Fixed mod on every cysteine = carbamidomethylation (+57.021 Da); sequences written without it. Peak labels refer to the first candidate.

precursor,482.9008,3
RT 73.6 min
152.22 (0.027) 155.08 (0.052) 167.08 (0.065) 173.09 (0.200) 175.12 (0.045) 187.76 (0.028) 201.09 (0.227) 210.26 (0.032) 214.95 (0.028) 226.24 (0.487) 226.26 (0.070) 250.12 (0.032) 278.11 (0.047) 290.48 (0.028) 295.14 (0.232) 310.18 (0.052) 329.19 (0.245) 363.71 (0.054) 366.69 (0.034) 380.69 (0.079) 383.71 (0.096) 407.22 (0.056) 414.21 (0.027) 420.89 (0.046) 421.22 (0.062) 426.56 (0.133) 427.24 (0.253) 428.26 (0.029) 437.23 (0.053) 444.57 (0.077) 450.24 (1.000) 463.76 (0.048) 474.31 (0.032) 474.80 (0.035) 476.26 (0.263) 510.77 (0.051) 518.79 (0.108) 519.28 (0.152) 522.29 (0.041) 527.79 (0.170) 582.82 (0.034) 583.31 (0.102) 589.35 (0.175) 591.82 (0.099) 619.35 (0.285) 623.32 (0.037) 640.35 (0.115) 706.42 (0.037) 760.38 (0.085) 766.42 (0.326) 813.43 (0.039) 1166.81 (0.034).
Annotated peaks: 155.08 is int(PG), 167.08 is b2-H3PO4, 175.12 is y1, 295.14 is b3-H3PO4, 329.19 is y3, 363.71 is y6 2+, 380.69 is b7-H3PO4 2+, 407.22 is y7 2+, 427.24 is y11 3+, 437.23 is b8-H3PO4 2+, 450.24 is prec-H3PO4 3+, 463.76 is y8 2+, 476.26 is y4, 510.77 is b9-H3PO4 2+, 518.79 is y9-H2O 2+, 519.28 is y9-NH3 2+, 527.79 is y9 2+, 582.82 is y10-H2O 2+, 583.31 is y10-NH3 2+, 589.35 is y5, 591.82 is y10 2+, 623.32 is b6-H3PO4, 640.35 is y11 2+, 760.38 is b7-H3PO4, 813.43 is y7
Peptide: S[+79.9663]PQQLSHLFPGR
Estimated confidence: high
Chemical formula: C61H96N19O20P
Precursor error: -0.8 ppm
Share of listed intensity explained: 59%
Bonds covered: 10 of 11
Observed mass: 1445.681 Da

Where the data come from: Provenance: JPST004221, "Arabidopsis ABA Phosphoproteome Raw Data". Sample species: Arabidopsis thaliana. The sample: strain: Col-0; genotype: wild type; material: shoot; treatment: abscisic acid (ABA); dose: 50 µM; time: 90 min; extract: phosphopeptide enrichment (HAMMOC). The proteins had been digested by trypsin. Setup: Q Exactive, HCD.